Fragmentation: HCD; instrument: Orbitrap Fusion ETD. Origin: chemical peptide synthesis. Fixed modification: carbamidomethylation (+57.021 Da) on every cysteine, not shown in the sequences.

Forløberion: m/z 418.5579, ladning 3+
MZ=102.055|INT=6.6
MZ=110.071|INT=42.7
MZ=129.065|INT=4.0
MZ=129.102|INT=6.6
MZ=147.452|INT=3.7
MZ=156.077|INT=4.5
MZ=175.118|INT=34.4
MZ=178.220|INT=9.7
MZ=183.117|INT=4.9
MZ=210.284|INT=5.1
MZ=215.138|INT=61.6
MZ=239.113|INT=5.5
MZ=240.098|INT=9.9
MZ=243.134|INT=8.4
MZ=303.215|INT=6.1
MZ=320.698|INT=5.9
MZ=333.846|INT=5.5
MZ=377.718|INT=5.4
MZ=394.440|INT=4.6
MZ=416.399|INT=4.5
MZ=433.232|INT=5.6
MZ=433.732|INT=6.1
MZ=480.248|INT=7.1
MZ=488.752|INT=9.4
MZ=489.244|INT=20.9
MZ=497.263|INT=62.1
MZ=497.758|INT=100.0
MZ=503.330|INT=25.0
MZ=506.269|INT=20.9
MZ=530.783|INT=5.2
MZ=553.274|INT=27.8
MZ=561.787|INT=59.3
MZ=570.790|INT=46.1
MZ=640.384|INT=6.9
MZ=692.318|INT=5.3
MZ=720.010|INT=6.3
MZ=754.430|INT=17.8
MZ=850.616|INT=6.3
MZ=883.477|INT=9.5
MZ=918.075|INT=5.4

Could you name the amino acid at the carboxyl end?
The residue is arginine (R).

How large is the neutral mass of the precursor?
With 1.00728 as the proton mass, (m/z − 1.00728) × 3 = 1252.652 Da.

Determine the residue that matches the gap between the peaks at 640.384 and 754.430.
Gap 114.046: asparagine (N), residue mass 114.043.

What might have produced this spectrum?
{"LEQENHSLKR": "99%"}

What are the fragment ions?
175.118 is y1, 303.215 is y2, 503.330 is y4, 640.384 is y5, 320.698 is y5^2, 754.430 is y6, 377.718 is y6^2, 883.477 is y7, 506.269 is y8^2, 570.790 is y9^2, 243.134 is b2, 433.232 is y7-H2O^2, 433.732 is y7-NH3^2, 497.263 is y8-H2O^2, 497.758 is y8-NH3^2, 561.787 is y9-H2O^2, 215.138 is a2, 102.055 is imm. E, 110.071 is imm. H

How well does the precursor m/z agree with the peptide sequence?
Against the calculated m/z of 418.5581, the error is -0.4 ppm.

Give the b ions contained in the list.
b2.